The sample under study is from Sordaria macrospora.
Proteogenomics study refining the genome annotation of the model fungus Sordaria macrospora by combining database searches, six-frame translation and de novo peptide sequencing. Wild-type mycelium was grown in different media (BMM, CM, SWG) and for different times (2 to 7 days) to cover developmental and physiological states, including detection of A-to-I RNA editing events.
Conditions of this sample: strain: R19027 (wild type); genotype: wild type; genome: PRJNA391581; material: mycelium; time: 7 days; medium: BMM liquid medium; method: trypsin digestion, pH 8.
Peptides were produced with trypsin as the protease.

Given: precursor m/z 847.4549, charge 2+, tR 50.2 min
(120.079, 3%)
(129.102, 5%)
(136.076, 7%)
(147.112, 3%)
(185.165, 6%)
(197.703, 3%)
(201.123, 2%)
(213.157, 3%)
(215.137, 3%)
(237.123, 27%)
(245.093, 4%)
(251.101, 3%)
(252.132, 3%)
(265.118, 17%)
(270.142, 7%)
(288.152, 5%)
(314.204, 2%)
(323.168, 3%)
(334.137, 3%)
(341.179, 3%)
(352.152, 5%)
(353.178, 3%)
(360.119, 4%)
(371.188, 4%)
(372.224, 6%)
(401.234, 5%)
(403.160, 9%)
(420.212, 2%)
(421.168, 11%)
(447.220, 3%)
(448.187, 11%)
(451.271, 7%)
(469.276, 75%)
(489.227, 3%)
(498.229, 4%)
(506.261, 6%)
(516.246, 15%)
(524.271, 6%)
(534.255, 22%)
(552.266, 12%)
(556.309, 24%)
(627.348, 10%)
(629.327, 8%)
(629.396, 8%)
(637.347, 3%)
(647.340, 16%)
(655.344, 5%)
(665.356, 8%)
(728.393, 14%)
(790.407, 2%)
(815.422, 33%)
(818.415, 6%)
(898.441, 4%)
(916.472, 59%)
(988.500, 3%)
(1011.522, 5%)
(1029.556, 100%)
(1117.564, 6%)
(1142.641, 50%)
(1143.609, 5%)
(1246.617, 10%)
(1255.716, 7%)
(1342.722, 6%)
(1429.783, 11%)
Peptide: TYSSLIITSTASPGPAK (99%)
Formula: C75H124N18O26; Monoisotopic mass: 1692.8934 Da; Share of listed intensity explained: 74%; Bond coverage: 13 of 16; Protein's organism: Sordaria macrospora; Neutral mass: 1692.895 Da; Termini: one end was not made by the enzyme; Order not fixed by the main ion series: T1-Y2, G14-A16
Matched peaks:
1029.556 → y11
469.276 → y5
916.472 → y10
1142.641 → y12
815.422 → y9
237.123 → a2
556.309 → y6
534.255 → b5-H2O
265.118 → b2
647.340 → b6-H2O
728.393 → y8
552.266 → b5
1429.783 → y15
421.168 → b4-H2O
627.348 → y7
665.356 → b6
136.076 → imm(Y)
1255.716 → y13
524.271 → a5
372.224 → y4
129.102 → y1-H2O
352.152 → b3
147.112 → y1
215.137 → int IT
334.137 → b3-H2O
252.132 → int PGP
251.101 → int YS
201.123 → y2-NH3